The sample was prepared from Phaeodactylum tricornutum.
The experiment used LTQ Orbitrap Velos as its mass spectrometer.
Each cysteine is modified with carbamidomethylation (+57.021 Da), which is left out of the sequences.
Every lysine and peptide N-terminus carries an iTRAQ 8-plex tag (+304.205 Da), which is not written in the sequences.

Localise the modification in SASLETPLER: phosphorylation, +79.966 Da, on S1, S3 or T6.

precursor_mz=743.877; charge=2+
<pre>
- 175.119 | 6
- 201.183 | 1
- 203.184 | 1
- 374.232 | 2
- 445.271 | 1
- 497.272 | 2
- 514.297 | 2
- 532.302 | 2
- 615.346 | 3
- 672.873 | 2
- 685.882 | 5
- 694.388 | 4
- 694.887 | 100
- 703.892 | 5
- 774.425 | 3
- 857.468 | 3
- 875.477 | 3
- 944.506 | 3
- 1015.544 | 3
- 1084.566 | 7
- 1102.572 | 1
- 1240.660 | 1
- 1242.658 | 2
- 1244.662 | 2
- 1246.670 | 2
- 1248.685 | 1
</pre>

site: S1 | peptide: S[+79.9663]ASLETPLER. The observation of y8 at 944.506 and y9 at 1015.544 is consistent with S1 and inconsistent with S3. Looking at y5 at 615.346, y7 at 857.468 and y8 at 944.506, the match is with S1, not with T6.

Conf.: confident, 99%
Ions assigned:
p-H3PO4²⁺ 694.887
y1 175.119
y5 615.346
b5-H3PO4 774.425
y8 944.506
y7 857.468
b6-H3PO4 875.477
y9 1015.544
y4 514.297
y4-NH3 497.272
b3-H3PO4 532.302
b2-H3PO4 445.271